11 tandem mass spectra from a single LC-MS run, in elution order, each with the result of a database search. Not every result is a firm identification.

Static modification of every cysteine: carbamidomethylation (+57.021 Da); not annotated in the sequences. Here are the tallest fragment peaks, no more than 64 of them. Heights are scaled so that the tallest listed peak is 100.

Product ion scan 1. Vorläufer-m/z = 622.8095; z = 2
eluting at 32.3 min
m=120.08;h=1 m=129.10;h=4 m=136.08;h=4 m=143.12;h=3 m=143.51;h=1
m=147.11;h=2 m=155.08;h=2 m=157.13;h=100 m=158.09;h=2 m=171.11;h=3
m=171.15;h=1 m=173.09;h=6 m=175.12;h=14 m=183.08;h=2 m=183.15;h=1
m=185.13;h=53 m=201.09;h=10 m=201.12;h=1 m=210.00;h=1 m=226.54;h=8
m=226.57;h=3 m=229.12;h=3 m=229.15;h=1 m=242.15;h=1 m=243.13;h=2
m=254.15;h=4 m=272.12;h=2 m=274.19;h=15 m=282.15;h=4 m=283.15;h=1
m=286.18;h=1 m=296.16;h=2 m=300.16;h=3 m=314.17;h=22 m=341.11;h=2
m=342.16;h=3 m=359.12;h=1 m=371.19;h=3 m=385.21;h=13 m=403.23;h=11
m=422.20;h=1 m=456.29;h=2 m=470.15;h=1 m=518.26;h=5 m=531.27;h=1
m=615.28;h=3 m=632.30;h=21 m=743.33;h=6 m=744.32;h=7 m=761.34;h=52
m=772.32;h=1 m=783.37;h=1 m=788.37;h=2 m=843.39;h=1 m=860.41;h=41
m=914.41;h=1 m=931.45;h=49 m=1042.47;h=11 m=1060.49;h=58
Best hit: AIEAVENDEVR
Posterior probability: 99%
Modified residues: none
Formula: C51H85N15O21
Share of listed intensity explained: 91%
Species: Fervidobacterium changbaicum
Precursor neutral mass: 1243.604 Da
Assigned peaks:
143.12	int AV-CO
157.13	a2
158.09	y1-NH3
171.11	int AV
173.09	int EA-CO
175.12	y1
183.08	int EA-H2O
185.13	b2
201.09	int EA
201.12	int VE-CO
229.12	int VE
243.13	int IE
274.19	y2
282.15	int EAV-H2O
286.18	a3
296.16	b3-H2O
300.16	int EAV
314.17	b3
341.11	int END-H2O
359.12	int END
385.21	b4
403.23	y3
422.20	y7-NH3++
518.26	y4
615.28	y5-NH3
632.30	y5
743.33	y6-H2O
744.32	y6-NH3
761.34	y6
843.39	y7-NH3
860.41	y7
931.45	y8
1042.47	y9-H2O
1060.49	y9

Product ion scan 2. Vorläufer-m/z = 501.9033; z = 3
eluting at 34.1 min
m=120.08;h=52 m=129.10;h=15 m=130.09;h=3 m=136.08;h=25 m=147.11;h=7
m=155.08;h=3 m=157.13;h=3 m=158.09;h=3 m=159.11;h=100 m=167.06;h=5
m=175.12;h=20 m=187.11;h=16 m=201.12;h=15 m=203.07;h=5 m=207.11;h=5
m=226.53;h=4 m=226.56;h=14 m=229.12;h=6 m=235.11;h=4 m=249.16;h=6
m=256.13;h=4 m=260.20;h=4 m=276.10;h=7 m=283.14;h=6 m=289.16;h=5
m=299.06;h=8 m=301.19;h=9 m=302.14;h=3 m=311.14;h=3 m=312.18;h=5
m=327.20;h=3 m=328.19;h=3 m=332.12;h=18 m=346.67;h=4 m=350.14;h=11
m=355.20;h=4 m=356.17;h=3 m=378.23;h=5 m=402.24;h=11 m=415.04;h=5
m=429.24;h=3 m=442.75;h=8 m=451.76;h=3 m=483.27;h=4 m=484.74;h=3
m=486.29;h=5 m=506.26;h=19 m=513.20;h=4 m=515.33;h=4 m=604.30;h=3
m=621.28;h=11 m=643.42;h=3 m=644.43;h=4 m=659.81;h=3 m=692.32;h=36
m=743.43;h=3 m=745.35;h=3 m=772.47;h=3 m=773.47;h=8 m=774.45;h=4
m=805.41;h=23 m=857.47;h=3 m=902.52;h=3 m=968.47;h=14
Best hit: SVDSFYIADGHHR
Posterior probability: 99%
Modified residues: none
Formula: C66H94N20O21
Share of listed intensity explained: 65%
Species: Fervidobacterium changbaicum
Precursor neutral mass: 1502.688 Da
Assigned peaks:
120.08	imm F
136.08	imm Y
158.09	y1-NH3
159.11	a2
175.12	y1
187.11	b2
203.07	int DS
207.11	int SF-CO
235.11	int SF
283.14	int FY-CO
302.14	b3
311.14	int FY
312.18	y2
332.12	int DSF-H2O
346.67	y6++
350.14	int DSF
484.74	y8++
506.26	y4
513.20	int DSFY
621.28	y5
692.32	y6
805.41	y7
968.47	y8

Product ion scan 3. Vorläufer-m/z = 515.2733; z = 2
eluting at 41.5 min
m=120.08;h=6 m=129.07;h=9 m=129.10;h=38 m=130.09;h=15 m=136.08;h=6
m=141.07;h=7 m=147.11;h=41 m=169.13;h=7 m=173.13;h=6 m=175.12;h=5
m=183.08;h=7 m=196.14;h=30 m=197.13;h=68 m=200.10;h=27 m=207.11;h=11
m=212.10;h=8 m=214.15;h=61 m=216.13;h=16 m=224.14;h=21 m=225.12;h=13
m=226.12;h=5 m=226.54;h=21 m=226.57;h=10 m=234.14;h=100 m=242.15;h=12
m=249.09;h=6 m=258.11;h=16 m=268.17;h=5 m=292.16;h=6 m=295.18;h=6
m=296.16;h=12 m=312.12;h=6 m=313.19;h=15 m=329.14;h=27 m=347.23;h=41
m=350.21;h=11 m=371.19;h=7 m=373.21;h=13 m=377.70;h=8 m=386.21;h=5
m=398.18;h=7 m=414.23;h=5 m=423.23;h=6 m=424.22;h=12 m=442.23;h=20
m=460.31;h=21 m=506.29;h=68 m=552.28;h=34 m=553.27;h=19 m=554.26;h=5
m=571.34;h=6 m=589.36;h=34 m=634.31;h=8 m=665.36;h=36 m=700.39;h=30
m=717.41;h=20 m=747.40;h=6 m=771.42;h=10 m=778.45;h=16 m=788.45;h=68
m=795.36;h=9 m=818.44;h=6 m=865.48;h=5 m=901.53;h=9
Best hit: NPAIFNPEK
Posterior probability: 85%
Competing matches: EYFELISK with an M+1 precursor (prob. 10%)
Modified residues: none
Formula: C47H72N12O14
Share of listed intensity explained: 12%
Species: Fervidobacterium changbaicum
Precursor neutral mass: 1028.532 Da
Assigned peaks (best match):
120.08	imm F
129.10	y1-H2O
130.09	y1-NH3
147.11	y1
212.10	b2
373.21	y3
634.31	y5
747.40	y6
818.44	y7
Looks chimeric with: QLAQEIISK/2 at m/z 515.30, with y2 234.14, b2 242.15, b3 313.19, y3 347.23, y4 460.31, y5 589.36, y6 717.41, y7 788.45, y8 901.53

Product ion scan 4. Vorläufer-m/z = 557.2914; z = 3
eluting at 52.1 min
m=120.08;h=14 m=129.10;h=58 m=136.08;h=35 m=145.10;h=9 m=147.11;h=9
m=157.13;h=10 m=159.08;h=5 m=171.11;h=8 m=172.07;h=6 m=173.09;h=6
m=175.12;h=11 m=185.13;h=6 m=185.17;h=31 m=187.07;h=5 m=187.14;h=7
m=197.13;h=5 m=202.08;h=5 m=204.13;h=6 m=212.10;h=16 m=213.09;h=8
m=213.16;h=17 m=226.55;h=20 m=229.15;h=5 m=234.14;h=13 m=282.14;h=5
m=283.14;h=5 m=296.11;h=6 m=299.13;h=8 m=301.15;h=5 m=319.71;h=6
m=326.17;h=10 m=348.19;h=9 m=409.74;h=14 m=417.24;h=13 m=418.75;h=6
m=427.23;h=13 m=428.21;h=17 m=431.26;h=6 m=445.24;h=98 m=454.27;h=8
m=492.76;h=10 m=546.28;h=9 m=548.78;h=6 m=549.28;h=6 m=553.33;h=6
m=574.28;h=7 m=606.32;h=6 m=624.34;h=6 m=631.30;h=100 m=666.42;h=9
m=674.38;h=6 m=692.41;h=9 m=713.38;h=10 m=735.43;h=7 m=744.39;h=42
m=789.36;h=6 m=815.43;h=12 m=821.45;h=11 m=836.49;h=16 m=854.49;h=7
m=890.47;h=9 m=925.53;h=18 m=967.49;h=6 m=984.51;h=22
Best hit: NGTLNSVYEFKVNGK
Posterior probability: 99%
Modified residues: none
Formula: C74H116N20O24
Share of listed intensity explained: 23%
Species: Fervidobacterium changbaicum
Precursor neutral mass: 1668.852 Da
Assigned peaks:
120.08	imm F
129.10	y1-H2O
136.08	imm Y
147.11	y1
172.07	b2
204.13	y2
301.15	y3-NH3
417.24	y4
492.76	y8++
692.41	y6
821.45	y7
967.49	y8-NH3
984.51	y8
Looks chimeric with: LVKPDLSTALGEPNSK/3 at m/z 556.98, with b2 213.16, y2 234.14, y3 348.19, y4 445.24, b5 553.33, y5 574.28, y6 631.30, b6 666.42, y7 744.39, y8 815.43, b9 925.53

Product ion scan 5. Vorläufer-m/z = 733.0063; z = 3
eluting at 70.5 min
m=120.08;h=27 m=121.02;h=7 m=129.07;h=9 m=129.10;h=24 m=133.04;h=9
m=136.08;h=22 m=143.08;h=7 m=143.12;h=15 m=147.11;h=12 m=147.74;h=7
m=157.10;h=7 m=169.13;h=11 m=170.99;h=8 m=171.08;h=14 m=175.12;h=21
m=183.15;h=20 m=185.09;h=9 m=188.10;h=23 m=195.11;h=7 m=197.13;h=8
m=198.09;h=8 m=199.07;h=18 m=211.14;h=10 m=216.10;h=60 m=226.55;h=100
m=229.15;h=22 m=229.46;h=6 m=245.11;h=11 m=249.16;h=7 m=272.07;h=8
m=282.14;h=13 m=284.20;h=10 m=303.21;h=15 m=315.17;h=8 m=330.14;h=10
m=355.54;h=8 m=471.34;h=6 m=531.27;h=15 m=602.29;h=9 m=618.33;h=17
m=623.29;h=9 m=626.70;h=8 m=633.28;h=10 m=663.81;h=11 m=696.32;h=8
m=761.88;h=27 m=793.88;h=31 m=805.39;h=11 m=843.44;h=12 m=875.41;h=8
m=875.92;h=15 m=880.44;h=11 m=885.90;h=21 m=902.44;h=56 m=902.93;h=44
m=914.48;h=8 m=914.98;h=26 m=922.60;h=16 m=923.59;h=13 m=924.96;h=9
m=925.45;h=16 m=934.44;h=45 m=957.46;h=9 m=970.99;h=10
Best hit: NTNPPSPVFSEM[Oxidation]FDWEKR
Posterior probability: 90%
Modified residues: oxidation on M12
Formula: C98H141N25O31S
Share of listed intensity explained: 36%
Species: Fervidobacterium changbaicum
Precursor neutral mass: 2195.997 Da
Assigned peaks:
120.08	imm F
175.12	y1
188.10	a2
198.09	b2-H2O
199.07	b2-NH3
216.10	b2
282.14	int PPS
303.21	y2
330.14	b3
618.33	y4
623.29	y15+++
793.88	y12++
880.44	y6
885.90	y14++
902.44	y15-CH4SO++
934.44	y15++

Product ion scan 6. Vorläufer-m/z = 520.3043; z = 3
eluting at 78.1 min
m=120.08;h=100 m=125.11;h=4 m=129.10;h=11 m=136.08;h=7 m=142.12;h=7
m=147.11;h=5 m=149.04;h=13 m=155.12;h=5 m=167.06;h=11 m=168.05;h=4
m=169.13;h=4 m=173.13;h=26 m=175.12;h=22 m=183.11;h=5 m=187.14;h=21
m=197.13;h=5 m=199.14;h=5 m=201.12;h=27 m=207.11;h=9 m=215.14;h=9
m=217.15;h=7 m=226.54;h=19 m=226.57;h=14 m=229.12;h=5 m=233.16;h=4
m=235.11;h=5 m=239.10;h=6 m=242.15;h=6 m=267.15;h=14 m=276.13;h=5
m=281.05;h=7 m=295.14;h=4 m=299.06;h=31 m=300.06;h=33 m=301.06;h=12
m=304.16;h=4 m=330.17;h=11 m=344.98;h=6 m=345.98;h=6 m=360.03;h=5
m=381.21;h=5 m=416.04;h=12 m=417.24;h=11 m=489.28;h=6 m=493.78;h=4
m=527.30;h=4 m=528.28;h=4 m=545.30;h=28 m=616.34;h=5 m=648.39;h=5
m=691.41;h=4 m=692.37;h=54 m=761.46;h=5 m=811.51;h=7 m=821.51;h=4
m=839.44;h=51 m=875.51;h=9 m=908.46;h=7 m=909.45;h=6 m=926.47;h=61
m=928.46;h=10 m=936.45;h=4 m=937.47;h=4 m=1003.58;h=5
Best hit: ITLDLQNIVM[Oxidation]KVR
Posterior probability: 90%
Modified residues: oxidation on M10
Formula: C68H123N19O20S
Share of listed intensity explained: 12%
Species: Fervidobacterium changbaicum
Precursor neutral mass: 1557.891 Da
Assigned peaks:
175.12	y1
187.14	a2
197.13	b2-H2O
215.14	b2
493.78	y8-NH3++
616.34	y10++
648.39	y5
761.46	y6
811.51	y7-CH4SO
875.51	y7
1003.58	y8
Looks chimeric with: LSFFQLER/2 at m/z 520.28, with b2 201.12, y2 304.16, y3 417.24, y4 545.30, y5 692.37, y6 839.44, y7 926.47

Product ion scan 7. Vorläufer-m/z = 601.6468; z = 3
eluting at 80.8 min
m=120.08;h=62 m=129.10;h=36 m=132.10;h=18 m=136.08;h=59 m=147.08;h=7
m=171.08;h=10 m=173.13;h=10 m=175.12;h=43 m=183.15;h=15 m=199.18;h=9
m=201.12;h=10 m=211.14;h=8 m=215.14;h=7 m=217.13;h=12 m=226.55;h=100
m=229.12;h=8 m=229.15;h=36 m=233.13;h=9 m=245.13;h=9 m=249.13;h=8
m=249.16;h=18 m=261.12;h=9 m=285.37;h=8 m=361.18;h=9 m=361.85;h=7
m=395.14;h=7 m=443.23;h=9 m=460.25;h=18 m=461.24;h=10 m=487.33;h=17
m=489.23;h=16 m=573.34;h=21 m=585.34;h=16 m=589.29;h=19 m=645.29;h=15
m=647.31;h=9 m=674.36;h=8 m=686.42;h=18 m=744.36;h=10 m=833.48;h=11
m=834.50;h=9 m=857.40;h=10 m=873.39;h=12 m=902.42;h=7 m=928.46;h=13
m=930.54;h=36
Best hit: VHM[Oxidation]FNVEPFLIVGER
Posterior probability: 99%
Modified residues: oxidation on M3
Formula: C83H127N21O22S
Share of listed intensity explained: 32%
Species: Fervidobacterium changbaicum
Precursor neutral mass: 1801.919 Da
Assigned peaks:
120.08	imm F
175.12	y1
361.18	y3
443.23	y4-NH3
460.25	y4
573.34	y5
645.29	b5
686.42	y6
744.36	b6
833.48	y7
873.39	b7
930.54	y8

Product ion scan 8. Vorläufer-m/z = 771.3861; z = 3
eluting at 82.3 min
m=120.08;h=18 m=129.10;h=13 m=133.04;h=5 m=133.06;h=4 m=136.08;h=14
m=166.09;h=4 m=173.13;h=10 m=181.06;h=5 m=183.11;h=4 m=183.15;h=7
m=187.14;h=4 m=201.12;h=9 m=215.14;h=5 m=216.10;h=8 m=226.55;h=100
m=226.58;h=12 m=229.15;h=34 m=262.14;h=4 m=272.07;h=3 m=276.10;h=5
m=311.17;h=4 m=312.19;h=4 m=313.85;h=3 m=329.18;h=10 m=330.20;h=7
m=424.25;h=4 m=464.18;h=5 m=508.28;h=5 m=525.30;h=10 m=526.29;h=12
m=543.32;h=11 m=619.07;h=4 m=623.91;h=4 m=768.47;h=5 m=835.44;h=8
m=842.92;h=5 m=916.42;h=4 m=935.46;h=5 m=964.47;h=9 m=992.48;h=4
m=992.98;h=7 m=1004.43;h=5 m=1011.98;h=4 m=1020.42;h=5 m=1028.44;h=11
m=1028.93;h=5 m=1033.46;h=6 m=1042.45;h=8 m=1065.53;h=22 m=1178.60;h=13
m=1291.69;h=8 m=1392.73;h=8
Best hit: LSQDANYQTLITEMNSLKDK
Posterior probability: 90%
Modified residues: none
Formula: C98H162N26O36S
Share of listed intensity explained: 31%
Species: Fervidobacterium changbaicum
Precursor neutral mass: 2311.136 Da
Assigned peaks:
129.10	y1-H2O
136.08	imm Y
173.13	a2
183.11	b2-H2O
201.12	b2
262.14	y2
311.17	b3-H2O
329.18	b3
835.44	y7
964.47	y8
992.48	y17++
992.98	y17++ 13C
1004.43	b9-NH3
1065.53	y9
1178.60	y10
1291.69	y11
1392.73	y12

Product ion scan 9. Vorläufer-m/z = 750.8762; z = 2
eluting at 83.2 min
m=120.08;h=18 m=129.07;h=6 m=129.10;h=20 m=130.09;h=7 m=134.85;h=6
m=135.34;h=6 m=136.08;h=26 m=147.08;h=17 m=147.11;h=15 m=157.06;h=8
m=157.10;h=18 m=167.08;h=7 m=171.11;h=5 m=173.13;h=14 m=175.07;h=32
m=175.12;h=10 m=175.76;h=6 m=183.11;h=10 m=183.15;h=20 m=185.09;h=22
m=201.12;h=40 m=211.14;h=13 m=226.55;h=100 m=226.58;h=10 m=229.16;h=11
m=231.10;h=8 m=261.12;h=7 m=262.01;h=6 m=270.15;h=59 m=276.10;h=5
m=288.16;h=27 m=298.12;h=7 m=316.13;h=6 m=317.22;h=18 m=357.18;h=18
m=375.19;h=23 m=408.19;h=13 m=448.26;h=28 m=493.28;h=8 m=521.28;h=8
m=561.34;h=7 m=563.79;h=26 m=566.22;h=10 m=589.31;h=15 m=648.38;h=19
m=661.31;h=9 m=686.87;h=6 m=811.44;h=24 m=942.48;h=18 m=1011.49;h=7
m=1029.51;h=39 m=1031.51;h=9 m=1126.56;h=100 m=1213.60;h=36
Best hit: SSLSPSMYSIMGLK
Posterior probability: 99%
Modified residues: none
Formula: C65H109N15O21S2
Share of listed intensity explained: 69%
Species: Fervidobacterium changbaicum
Precursor neutral mass: 1499.738 Da
Assigned peaks:
129.10	y1-H2O
130.09	y1-NH3
136.08	imm Y
147.08	a2
147.11	y1
157.06	b2-H2O
157.10	int SP-CO
167.08	int SP-H2O
171.11	int GL
173.13	int SL-CO
175.07	b2
183.11	int SL-H2O
185.09	int SP
201.12	int SL
270.15	b3-H2O
288.16	b3
298.12	int PSM-H2O
316.13	int PSM
317.22	y3
357.18	b4-H2O
375.19	b4
448.26	y4
561.34	y5
563.79	y10++
648.38	y6
811.44	y7
942.48	y8
1011.49	y9-H2O
1029.51	y9
1126.56	y10
1213.60	y11

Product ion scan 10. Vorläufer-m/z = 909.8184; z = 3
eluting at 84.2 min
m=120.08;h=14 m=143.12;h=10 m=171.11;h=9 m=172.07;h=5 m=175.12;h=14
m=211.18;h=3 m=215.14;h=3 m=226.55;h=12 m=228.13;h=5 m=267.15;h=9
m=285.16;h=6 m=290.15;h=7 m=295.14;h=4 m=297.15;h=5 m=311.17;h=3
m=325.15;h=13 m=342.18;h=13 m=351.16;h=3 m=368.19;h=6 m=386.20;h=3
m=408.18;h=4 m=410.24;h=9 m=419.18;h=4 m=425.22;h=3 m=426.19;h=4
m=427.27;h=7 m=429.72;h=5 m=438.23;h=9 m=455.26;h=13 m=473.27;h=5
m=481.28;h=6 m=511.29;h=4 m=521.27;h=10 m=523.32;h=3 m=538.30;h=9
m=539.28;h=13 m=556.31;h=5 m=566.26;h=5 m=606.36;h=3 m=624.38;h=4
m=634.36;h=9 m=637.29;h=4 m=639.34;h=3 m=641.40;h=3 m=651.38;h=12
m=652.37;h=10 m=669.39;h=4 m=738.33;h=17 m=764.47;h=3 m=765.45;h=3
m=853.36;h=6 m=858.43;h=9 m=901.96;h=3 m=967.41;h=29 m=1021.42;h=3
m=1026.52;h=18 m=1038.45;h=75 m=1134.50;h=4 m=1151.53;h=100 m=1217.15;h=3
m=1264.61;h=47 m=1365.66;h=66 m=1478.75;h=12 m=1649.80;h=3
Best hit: FFSEIQVLVGPQKDIPAPDVNTNAK
Posterior probability: 60%
Precursor neutral mass: 2726.433 Da
Assigned peaks:
120.08	imm F
267.15	a2
295.14	b2
429.72	y8++
858.43	y8
1026.52	y10
1217.15	y23++
Looks chimeric with: GIGNLTIIANDTAFEDR/2 at m/z 910.46, with b2 171.11, y1 175.12, b3 228.13, y2 290.15, b4 342.18, b5 455.26, b6 556.31, y4 566.26, y5 637.29, b7 669.39, y8 967.41, y9 1038.45, y10 1151.53, y11 1264.61, y12 1365.66, y13 1478.75

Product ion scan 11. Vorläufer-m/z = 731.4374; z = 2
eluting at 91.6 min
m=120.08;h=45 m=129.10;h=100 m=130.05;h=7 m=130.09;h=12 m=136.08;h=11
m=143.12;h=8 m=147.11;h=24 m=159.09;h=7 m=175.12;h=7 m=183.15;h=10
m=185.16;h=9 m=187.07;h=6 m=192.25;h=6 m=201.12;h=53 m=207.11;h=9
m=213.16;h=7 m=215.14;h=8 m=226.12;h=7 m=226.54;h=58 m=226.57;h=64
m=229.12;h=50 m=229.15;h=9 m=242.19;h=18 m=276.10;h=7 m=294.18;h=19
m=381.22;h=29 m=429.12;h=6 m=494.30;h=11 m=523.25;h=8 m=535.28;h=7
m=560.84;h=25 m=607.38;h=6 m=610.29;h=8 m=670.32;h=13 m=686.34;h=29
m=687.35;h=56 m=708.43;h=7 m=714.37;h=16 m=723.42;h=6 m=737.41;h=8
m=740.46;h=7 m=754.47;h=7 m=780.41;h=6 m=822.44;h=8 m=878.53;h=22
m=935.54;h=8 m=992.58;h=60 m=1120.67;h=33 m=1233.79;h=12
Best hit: DIIKNGLTLLSFK
Posterior probability: 99%
Modified residues: none
Formula: C68H116N16O19
Share of listed intensity explained: 55%
Species: Fervidobacterium changbaicum
Precursor neutral mass: 1460.860 Da
Assigned peaks:
120.08	imm F
129.10	y1-H2O
130.09	y1-NH3
147.11	y1
201.12	a2
215.14	int LT
229.12	b2
242.19	int IK
294.18	y2
381.22	y3
494.30	y4
560.84	y10++
607.38	y5
708.43	y6
737.41	b7-NH3
878.53	y8
992.58	y9
1120.67	y10

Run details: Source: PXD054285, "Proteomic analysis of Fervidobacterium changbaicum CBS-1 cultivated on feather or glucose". Source species: Fervidobacterium changbaicum. The enzyme used for digestion was trypsin. MS/MS acquired on Orbitrap Exploris 480.